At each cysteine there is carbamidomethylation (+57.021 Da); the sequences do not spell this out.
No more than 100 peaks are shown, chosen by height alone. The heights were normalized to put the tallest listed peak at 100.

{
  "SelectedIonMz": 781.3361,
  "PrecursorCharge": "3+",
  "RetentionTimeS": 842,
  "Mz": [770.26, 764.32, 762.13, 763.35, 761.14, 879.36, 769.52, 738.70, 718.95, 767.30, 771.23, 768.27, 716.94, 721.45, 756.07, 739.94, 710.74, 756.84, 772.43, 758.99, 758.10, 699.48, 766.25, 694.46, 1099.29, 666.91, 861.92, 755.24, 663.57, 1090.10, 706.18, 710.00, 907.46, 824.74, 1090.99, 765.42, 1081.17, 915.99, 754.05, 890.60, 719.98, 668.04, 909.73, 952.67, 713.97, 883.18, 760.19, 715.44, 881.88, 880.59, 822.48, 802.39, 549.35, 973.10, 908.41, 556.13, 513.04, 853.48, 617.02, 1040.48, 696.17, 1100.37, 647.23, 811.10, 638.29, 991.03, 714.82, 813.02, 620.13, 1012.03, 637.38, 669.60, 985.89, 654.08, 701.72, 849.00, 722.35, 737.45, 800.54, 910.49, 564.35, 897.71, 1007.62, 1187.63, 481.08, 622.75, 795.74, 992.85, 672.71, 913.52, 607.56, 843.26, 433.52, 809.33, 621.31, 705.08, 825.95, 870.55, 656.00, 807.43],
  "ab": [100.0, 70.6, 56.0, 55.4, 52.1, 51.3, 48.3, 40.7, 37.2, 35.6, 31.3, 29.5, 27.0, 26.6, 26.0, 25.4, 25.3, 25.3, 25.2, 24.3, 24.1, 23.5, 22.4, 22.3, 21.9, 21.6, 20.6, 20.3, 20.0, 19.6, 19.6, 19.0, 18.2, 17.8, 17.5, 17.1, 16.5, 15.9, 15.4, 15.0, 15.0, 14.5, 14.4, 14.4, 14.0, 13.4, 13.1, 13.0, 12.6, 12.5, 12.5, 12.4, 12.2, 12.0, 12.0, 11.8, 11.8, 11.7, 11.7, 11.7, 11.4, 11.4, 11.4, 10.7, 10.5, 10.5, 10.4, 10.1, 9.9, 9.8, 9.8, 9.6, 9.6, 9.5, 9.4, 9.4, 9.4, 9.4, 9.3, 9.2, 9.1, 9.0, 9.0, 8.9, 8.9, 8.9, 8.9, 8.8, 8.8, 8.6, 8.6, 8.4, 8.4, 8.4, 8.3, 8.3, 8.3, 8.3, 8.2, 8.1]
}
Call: unknown

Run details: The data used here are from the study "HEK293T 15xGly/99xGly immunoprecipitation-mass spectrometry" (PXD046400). Organism of origin: Homo sapiens. The sample: strain: HEK293T; material: cells; extract: anti-HA immunoprecipitate. Peptides were produced with trypsin as the protease. Measured on LTQ Orbitrap Elite (CID). Fragment m/z values are accurate only to about 0.5.